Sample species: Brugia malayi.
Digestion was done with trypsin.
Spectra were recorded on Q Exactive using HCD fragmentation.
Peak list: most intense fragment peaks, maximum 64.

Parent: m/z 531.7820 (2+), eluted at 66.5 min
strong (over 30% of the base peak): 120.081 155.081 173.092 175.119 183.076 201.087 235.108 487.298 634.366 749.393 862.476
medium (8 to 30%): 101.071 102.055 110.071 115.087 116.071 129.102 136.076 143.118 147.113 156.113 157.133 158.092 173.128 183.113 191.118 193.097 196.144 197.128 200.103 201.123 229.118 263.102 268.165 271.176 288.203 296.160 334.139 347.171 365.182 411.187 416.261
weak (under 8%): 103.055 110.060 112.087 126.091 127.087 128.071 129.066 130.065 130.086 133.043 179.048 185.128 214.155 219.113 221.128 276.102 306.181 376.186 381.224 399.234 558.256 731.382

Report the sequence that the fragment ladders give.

The precursor at m/z 531.7820 with charge 2+ has a neutral mass of 1061.549 Da.

y ions read from the C-terminal end; the starting point is water plus a proton (19.018):
y1 175.119: +156.101 = R
y2 288.203: +113.084 = L/I
y3 416.261: +128.058 = Q
y4 487.298: +71.037 = A
y5 634.366: +147.068 = F
y6 749.393: +115.027 = D
y7 862.476: +113.083 = L/I
Taking the last y ion from MH+ leaves 200.08 = a gap, perhaps A + E

Partial sequence: <gap 200.08>LDFAQLR. Mass does not tell L from I, so L stands for either.

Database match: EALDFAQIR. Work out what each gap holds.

EA weighs 200.080, for the gap of 200.08.
Its calculated mass is 1061.551 Da, and the precursor gives 1061.549.

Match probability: 99%
Assigned peaks: y1 = 175.12 | y2 = 288.20 | y3 = 416.26 | y4 = 487.30 | y5 = 634.37 | y6 = 749.39 | y7 = 862.48 | b2 = 201.09 | y1-NH3 = 158.09 | y2-NH3 = 271.18 | y3-NH3 = 399.23 | y6-H2O = 731.38 | b2-H2O = 183.08 | b3-H2O = 296.16 | b4-H2O = 411.19 | b5-H2O = 558.26 | a1 = 102.06 | a2 = 173.09 | int AL-CO = 157.13 | int AL = 185.13 | int FA-CO = 191.12 | int AQ = 200.10 | int LD-CO = 201.12 | int FA = 219.11 | int LD = 229.12 | int DF-CO = 235.11 | int DF = 263.10 | int DFA = 334.14 | int FAQ = 347.17 | int LDF = 376.19 | imm Q = 101.07 | imm R-NH3 = 112.09 | imm F = 120.08